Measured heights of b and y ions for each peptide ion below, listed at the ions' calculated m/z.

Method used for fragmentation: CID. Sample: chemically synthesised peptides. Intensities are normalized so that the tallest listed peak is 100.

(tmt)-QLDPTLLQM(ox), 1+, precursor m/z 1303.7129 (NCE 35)
[
471.31: 6 b2
586.34: 100 b3
683.39: 1 b4
718.38: 11 y6
784.44: 11 b5
833.41: 2 y7
897.52: 39 b6
946.49: 2 y8
1010.61: 60 b7
1138.67: 63 b8
]

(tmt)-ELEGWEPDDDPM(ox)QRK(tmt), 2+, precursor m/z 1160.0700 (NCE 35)
[
359.21: 2 b1
376.28: 4 y1
472.30: 4 b2
601.34: 12 b3
658.36: 4 b4
831.39: 1 y11++
844.44: 13 b5
859.90: 5 y12++
904.52: 85 y5
924.43: 1 y13++
972.44: 7 b14++
973.48: 42 b6
980.97: 7 y14++
1019.55: 27 y6
1070.54: 6 b7
1134.58: 14 y7
1185.56: 22 b8
1300.59: 52 b9
1346.66: 15 y9
1415.62: 100 b10
1475.70: 3 y10
1661.78: 2 y11
1718.80: 4 y12
1943.86: 1 b14
]

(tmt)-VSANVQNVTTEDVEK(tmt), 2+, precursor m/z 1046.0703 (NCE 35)
[
329.24: 16 b1
376.28: 39 y1
416.27: 22 b2
487.31: 23 b3
505.32: 29 y2
601.35: 64 b4
604.39: 100 y3
696.36: 3 y10++
700.42: 56 b5
719.41: 42 y4
745.90: 1 y11++
828.48: 51 b6
848.46: 22 y5
881.95: 2 y14++
942.52: 74 b7
949.50: 42 y6
1050.55: 18 y7
1142.64: 24 b9
1149.62: 30 y8
1243.68: 9 b10
1263.66: 45 y9
1372.73: 19 b11
1391.72: 35 y10
1487.75: 69 b12
1490.79: 18 y11
1586.82: 14 b13
1604.83: 18 y12
1675.87: 11 y13
1715.86: 25 b14
1762.90: 28 y14
]

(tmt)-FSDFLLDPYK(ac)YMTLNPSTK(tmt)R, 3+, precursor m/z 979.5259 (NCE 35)
[
377.24: 3 b1
409.26: 2 y5++
464.27: 2 b2
522.82: 1 y7++
532.38: 1 y2
573.35: 2 y8++
579.30: 17 b3
633.42: 1 y3
638.87: 3 y9++
720.46: 4 y4
726.37: 6 b4
749.39: 4 b10++
805.45: 5 y11++
817.51: 14 y5
830.93: 3 b11++
839.45: 10 b5
886.98: 6 y12++
896.45: 2 b12++
931.55: 13 y6
935.51: 100 y13++
946.97: 5 b13++
952.53: 17 b6
993.02: 2 y14++
1003.51: 2 b14++
1044.64: 6 y7
1049.56: 6 y15++
1060.53: 1 b15++
1067.56: 47 b7
1106.11: 2 y16++
1145.68: 6 y8
1164.61: 1 b8
1179.64: 15 y17++
1203.10: 1 b18++
1237.15: 1 y18++
1276.72: 4 y9
1327.68: 2 b9
1381.73: 2 b19++
1439.79: 4 y10
1497.78: 2 b10
1609.89: 1 y11
]

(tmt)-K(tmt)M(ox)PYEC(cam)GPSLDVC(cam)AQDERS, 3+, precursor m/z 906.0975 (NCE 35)
[
391.19: 58 y3
562.31: 17 b5++
587.43: 17 b1
634.28: 8 y5
642.33: 17 b6++
670.84: 25 b7++
688.81: 8 y12++
705.32: 17 y6
717.32: 17 y13++
719.37: 8 b8++
762.88: 17 b9++
797.34: 8 y14++
819.43: 17 b10++
865.35: 50 y7
876.94: 100 b11++
926.47: 17 b12++
964.42: 83 y8
1006.49: 17 b13++
1079.44: 42 y9
1123.62: 8 b5
1163.55: 83 b16++
1192.53: 17 y10
1279.56: 17 y11
1376.61: 17 y12
1433.63: 17 y13
1593.66: 17 y14
]

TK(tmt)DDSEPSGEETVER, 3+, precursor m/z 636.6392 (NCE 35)
[
230.16: 1 b2++
304.16: 2 y2
345.19: 2 b4++
388.70: 1 b5++
403.23: 2 y3
453.22: 22 b6++
459.31: 3 b2
501.75: 3 b7++
502.24: 100 y9++
504.28: 5 y4
545.27: 7 b8++
566.76: 5 y10++
573.78: 3 b9++
574.34: 3 b3
610.28: 3 y11++
689.37: 4 b4
702.82: 6 b11++
753.34: 2 b12++
762.36: 2 y6
776.40: 2 b5
802.88: 4 b13++
819.38: 3 y7
867.40: 3 b14++
905.44: 35 b6
906.42: 17 y8
1003.47: 26 y9
]

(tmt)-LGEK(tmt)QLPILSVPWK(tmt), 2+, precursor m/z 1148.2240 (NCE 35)
[
376.28: 14 y1
529.32: 3 b3
562.36: 5 y2
612.89: 2 b7++
641.41: 2 y9++
659.41: 100 y3
669.43: 5 b8++
725.97: 6 b9++
758.48: 9 y4
769.49: 6 b10++
819.02: 2 b11++
845.51: 12 y5
884.07: 8 y11++
886.58: 7 b4
948.59: 2 y12++
958.59: 9 y6
960.59: 2 b13++
977.10: 10 y13++
1014.63: 25 b5
1071.68: 7 y7
1127.72: 38 b6
1168.73: 22 y8
1224.77: 2 b7
1281.81: 6 y9
1337.86: 13 b8
1409.87: 2 y10
1450.94: 17 b9
1537.97: 17 b10
1637.04: 36 b11
1767.13: 2 y11
1920.17: 3 b13
1953.19: 2 y13
]

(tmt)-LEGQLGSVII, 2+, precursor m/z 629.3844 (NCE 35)
[
245.19: 32 y2
601.39: 11 y6
657.38: 5 b4
770.46: 11 b5
914.51: 11 b7
1013.58: 100 b8
]

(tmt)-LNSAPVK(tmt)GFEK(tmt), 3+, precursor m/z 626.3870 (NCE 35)
[
188.64: 3 y1++
343.25: 28 b1
376.28: 37 y1
457.30: 21 b2
505.32: 19 y2
533.84: 54 y5++
544.33: 27 b3
583.37: 7 y6++
584.88: 100 b7++
613.39: 18 b8++
615.37: 42 b4
631.90: 71 y7++
652.39: 15 y3
667.42: 44 y8++
686.92: 18 b9++
709.41: 64 y4
710.93: 49 y9++
712.42: 4 b5
751.44: 39 b10++
767.95: 75 y10++
811.49: 15 b6
1066.67: 6 y5
1165.73: 2 y6
1168.75: 2 b7
1262.79: 11 y7
]

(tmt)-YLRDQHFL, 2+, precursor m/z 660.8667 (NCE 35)
[
279.17: 4 y2
389.23: 9 b4++
393.23: 5 b1
416.23: 8 y3
453.26: 4 b5++
464.75: 1 y7++
506.32: 5 b2
521.79: 60 b6++
544.29: 7 y4
595.32: 100 b7++
777.45: 51 b4
815.42: 3 y6
905.50: 8 b5
928.50: 10 y7
1042.56: 8 b6
]